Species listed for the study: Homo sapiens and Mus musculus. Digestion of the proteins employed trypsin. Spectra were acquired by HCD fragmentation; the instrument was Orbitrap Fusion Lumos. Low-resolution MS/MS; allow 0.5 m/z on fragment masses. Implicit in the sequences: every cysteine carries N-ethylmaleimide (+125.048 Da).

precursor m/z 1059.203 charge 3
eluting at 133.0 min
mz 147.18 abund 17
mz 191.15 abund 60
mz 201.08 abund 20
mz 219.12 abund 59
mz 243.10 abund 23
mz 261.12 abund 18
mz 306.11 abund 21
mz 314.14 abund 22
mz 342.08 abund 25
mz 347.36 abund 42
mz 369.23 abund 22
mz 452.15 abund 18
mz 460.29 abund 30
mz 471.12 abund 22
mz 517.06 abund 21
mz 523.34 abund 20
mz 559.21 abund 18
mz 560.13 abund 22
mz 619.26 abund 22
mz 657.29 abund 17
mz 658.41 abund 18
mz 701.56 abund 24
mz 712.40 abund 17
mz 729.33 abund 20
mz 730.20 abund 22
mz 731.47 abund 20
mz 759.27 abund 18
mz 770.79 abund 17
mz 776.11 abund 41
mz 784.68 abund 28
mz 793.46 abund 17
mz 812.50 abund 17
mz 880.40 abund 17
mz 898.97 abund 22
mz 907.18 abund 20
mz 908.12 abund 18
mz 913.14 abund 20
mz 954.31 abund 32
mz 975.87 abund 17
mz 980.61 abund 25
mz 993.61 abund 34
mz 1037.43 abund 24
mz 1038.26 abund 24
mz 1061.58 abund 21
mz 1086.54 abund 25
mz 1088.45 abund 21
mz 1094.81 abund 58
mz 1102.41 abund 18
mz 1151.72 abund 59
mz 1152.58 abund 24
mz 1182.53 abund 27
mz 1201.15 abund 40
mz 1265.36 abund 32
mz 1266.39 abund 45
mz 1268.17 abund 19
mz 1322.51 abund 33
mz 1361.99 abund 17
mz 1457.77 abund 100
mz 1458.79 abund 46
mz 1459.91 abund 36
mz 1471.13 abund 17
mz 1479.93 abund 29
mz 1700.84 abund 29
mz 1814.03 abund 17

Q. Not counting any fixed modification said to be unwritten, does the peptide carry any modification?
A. Yes - oxidation on M1.

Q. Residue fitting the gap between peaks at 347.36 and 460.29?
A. Subtraction gives 112.93, which matches the residue mass of leucine or isoleucine (L/I) (113.08).

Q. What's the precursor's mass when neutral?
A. That works out to 3174.587 Da: (m/z − 1.00728) × 3.

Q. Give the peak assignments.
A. y1 = 147.18, y3 = 347.36, y4 = 460.29, y7 = 793.46, y8 = 880.40, y9 = 993.61, y13 = 1457.77, y13^2+ = 729.33, y16^2+ = 907.18, y17^2+ = 980.61, y18^2+ = 1037.43, y19^2+ = 1094.81, y21^2+ = 1201.15, y22^2+ = 1265.36, b2 = 219.12, b3 = 306.11, y14-H2O^2+ = 784.68, b2-H2O = 201.08, b14-H2O = 1700.84, a2 = 191.15, a5 = 619.26, y13 iso1 = 1458.79

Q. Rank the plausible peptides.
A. M(+15.99)ASCLEVLDLFLNQPHMVLSSFVLAEK (confident, 99%)